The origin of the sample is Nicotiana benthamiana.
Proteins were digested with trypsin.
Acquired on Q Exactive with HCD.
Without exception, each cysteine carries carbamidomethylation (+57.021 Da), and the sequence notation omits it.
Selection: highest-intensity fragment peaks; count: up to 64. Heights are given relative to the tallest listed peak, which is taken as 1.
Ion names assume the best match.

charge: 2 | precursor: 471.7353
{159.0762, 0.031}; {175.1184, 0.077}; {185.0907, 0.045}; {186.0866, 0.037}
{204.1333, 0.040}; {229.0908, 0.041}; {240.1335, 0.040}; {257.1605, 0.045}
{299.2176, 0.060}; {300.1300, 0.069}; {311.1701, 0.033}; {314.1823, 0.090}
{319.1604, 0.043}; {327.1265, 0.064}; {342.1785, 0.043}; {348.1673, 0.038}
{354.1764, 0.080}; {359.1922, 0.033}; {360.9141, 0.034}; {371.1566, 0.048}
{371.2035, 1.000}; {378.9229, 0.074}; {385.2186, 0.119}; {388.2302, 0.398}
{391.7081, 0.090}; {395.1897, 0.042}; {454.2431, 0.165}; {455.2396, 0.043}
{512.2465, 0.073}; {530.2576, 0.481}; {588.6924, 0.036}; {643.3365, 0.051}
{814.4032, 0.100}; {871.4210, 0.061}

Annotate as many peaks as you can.
b(3) = 186.0866; y(2) = 204.1333; int GGGG = 229.0908; b(5) = 300.1300; y(3) = 319.1604; int GPGN[Deamidated] = 327.1265; y(6) = 530.2576; y(7) = 643.3365; y(10) = 814.4032; y(11) = 871.4210

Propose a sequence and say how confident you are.
AGGGGIGPGN[Deamidated]GK
Probability: 0.95
Close rivals: none found

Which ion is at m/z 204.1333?
You are looking at y(2) at m/z 204.1333, which corresponds to the last 2 residues (GK), charge 1+.